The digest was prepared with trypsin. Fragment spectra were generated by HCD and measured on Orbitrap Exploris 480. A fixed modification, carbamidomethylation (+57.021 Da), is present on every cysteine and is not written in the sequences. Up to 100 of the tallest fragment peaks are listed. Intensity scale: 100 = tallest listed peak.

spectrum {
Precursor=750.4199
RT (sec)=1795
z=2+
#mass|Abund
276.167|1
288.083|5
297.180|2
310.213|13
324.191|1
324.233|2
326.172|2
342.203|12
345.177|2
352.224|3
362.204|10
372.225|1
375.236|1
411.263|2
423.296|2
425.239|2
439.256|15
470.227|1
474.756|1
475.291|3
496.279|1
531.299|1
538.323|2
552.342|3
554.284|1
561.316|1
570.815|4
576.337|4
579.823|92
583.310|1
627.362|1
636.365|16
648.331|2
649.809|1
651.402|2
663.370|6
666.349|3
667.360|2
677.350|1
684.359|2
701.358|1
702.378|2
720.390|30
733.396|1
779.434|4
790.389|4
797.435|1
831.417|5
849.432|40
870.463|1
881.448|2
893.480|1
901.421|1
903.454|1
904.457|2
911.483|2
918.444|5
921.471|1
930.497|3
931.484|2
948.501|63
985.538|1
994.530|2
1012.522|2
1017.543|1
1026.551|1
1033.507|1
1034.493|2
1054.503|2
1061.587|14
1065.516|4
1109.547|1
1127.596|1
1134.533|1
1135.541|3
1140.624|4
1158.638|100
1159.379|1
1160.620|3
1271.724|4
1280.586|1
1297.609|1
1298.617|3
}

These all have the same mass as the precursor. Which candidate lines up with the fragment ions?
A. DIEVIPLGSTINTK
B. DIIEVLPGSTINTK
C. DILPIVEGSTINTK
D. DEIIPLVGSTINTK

Answer: C
The number of matched b and y ions is 8 for A, 10 for B, 17 for C and 5 for D.

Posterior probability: 99%
Fragment matches:
1158.638  y11
579.823  y11^2
948.501  y9
849.432  y8
720.390  y7
636.365  y12^2
439.256  b4
1061.587  y10
310.213  internal-PIV
342.203  b3
362.204  y3
663.370  y6
831.417  y8-H2O
1140.624  y11-H2O
1271.724  y12
576.337  y5
570.815  y11-H2O^2
930.497  y9-H2O
475.291  y4
552.342  b5
345.177  y3-NH3
702.378  y7-H2O
411.263  a4
931.484  y9-NH3
423.296  internal-LPIV
324.191  b3-H2O
474.756  y9^2
496.279  internal-PIVEG
627.362  y12-H2O^2
531.299  y10^2
583.310  internal-PIVEGS